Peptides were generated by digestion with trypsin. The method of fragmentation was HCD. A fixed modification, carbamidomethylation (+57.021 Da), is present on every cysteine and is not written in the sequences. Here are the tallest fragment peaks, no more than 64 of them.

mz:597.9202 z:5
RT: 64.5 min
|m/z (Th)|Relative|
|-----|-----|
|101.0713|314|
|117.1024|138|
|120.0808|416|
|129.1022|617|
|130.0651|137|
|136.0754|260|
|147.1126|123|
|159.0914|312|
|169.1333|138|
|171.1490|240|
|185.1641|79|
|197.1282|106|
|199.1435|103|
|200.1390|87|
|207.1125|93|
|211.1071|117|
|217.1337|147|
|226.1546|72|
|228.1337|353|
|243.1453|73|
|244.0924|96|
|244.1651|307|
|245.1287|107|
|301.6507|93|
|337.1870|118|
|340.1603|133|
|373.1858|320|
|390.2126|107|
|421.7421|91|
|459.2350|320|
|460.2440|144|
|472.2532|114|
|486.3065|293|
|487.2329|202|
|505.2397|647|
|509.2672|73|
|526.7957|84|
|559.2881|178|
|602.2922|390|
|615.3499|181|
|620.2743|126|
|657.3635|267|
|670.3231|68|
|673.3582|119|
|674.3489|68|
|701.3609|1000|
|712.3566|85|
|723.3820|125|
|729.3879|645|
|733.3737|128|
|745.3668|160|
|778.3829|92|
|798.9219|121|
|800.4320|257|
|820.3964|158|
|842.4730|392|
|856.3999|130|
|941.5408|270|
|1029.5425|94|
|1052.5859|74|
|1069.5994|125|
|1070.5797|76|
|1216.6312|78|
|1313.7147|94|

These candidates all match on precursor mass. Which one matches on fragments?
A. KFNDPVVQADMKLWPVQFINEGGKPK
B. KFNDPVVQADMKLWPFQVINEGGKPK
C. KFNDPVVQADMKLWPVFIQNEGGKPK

The answer is B. Looking at matched b and y ions, we get 16 for A, 18 for B and 14 for C.

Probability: 99%
Matched peaks: 101.07 = imm(Q), 120.08 = imm(F), 129.10 = y1-18, 147.11 = y1, 159.09 = imm(W), 169.13 = internal PV-28, 171.15 = internal VV-28, 197.13 = internal PV, 199.14 = internal VV, 200.14 = internal VQ-28, 217.13 = internal PF-28, 226.15 = y2-18, 228.13 = internal VQ, 243.15 = internal GGK, 244.09 = internal NE, 244.17 = y2, 245.13 = internal PF, 301.65 = b5^2+, 373.19 = b3-17, 390.21 = b3, 421.74 = y8^2+, 472.25 = internal PFQV, 486.31 = y5, 487.23 = b4-18, 505.24 = b4, 602.29 = b5, 615.35 = y6, 657.36 = y12^2+, 701.36 = b6, 712.36 = y7-17, 729.39 = y7, 800.43 = b7, 842.47 = y8, 941.54 = y9, 1029.54 = y18^2+, 1069.60 = y10, 1313.71 = y12